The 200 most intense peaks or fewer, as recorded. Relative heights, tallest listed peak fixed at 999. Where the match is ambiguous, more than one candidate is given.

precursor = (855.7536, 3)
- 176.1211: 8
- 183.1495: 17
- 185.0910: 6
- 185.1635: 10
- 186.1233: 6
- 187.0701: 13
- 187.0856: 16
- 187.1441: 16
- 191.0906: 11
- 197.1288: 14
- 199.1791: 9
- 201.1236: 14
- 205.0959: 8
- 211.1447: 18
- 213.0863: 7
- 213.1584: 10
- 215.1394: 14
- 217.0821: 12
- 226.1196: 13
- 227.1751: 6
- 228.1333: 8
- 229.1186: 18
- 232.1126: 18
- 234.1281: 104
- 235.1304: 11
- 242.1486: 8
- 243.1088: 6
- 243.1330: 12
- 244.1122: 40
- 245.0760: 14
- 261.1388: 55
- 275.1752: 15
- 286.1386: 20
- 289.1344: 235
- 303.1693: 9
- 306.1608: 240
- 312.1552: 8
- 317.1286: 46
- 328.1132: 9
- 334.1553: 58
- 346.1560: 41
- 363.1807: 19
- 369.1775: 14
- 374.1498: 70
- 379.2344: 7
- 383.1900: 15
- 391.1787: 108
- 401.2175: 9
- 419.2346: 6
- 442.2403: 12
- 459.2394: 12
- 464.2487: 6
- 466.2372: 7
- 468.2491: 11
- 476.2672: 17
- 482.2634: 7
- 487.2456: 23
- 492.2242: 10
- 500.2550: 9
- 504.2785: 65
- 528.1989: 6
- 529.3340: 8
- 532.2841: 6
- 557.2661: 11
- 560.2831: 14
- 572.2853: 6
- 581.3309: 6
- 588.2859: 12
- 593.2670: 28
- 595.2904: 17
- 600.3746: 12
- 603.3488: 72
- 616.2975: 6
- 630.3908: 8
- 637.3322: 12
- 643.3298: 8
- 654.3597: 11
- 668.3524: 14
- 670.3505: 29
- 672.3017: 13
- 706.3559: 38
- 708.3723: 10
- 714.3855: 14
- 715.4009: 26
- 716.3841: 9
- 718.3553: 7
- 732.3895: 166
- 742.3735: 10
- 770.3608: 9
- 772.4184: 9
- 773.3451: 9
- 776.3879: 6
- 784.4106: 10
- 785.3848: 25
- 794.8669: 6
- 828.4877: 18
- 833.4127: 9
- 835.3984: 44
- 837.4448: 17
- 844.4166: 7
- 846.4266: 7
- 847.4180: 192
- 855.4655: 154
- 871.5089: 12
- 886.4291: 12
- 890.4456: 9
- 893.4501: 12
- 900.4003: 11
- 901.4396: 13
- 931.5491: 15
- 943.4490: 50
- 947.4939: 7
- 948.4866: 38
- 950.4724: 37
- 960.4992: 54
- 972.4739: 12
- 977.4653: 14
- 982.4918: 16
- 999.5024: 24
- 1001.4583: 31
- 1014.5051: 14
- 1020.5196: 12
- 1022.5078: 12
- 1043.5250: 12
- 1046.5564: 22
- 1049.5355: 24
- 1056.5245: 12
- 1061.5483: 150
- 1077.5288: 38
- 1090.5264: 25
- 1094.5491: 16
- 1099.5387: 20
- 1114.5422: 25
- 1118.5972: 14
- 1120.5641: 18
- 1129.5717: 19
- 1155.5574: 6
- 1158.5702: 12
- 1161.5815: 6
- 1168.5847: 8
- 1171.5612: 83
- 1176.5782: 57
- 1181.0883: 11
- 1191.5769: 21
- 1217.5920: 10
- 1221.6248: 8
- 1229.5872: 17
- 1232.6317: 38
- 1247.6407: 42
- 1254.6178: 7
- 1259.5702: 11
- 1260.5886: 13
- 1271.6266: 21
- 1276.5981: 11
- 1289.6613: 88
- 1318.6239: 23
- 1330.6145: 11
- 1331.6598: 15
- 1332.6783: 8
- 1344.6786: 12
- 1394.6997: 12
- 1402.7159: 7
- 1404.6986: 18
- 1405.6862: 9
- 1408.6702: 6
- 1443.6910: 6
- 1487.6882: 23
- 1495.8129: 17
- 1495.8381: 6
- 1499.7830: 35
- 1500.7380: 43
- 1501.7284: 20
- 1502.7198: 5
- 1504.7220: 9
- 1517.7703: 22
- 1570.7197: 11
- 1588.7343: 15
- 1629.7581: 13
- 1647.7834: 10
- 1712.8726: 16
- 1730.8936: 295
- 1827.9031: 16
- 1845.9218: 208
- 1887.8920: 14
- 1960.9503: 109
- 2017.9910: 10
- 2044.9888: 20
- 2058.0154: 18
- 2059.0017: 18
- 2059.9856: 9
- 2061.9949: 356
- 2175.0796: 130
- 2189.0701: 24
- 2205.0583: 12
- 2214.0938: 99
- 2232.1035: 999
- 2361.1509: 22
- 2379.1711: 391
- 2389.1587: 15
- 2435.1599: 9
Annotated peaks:
  504.2785 y4
  603.3488 y5
  732.3895 y6
  847.4180 y7
  960.4992 y8
  1061.5483 y9
  1176.5782 y10
  1289.6613 y11
  1404.6986 y12
  1517.7703 y13
  837.4448 y14^2
  1730.8936 y15
  1845.9218 y16
  1960.9503 y17
  2232.1035 y20
  2379.1711 y21
  334.1553 b2
  391.1787 b3
  1161.5815 b10
  1276.5981 b11
  1504.7220 b13
  2061.9949 b18
  2175.0796 b19
  714.3855 y6-H2O
  1158.5702 y10-H2O
  1500.7380 y13-NH3
  1712.8726 y15-H2O
  1827.9031 y16-H2O
  972.4739 y17-NH3^2
  2214.0938 y20-H2O
  2361.1509 y21-H2O
  1181.0883 y21-H2O^2
  572.2853 b10-H2O^2
  1259.5702 b11-NH3
  1487.6882 b13-NH3
  1588.7343 b14-NH3
  794.8669 b14-NH3^2
  306.1608 a2
  363.1807 a3
  185.1635 int. VI-CO
  187.1441 int. LT-CO
  197.1288 int. LT-H2O
  201.1236 int. LD-CO
  205.0959 int. FG
  213.1584 int. VI
  215.1394 int. LT
  217.0821 int. TD
  229.1186 int. LD
  245.0760 int. DE
  442.2403 int. DGRL
  1501.7284 y13-NH3 M+1
  1502.7198 y13-NH3 M+2
Possible peptides:
- WFGLTDDGRLDLDTIDEVITDR (0.99)
Modified residues: none
Elemental formula: C112H173N29O40
Monoisotopic mass: 2564.2395 Da
Precursor mass error: -0.2 ppm
Share of listed intensity explained: 60%
Bond coverage: 18 of 21
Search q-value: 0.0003
Protein: cysteine desulfurase (csd, A0ABY3Z8R4)
Taxon: Streptomyces rimosus
Observed mass: 2564.239 Da
Residues the ladder does not order: L4-T5, T20-R22

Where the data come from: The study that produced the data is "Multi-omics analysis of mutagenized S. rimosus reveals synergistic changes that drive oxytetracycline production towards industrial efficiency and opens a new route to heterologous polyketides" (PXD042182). The material is from Streptomyces rimosus subsp. rimosus. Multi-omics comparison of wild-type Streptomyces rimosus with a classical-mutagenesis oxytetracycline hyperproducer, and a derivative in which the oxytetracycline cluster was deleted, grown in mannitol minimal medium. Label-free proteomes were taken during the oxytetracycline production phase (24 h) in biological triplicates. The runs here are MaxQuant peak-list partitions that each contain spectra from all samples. Recorded for this sample: material: cells. Proteolytic enzyme: trypsin. MS used: Q Exactive HF. Fragment peaks have been charge-reduced to 1+ wherever their charge could be determined.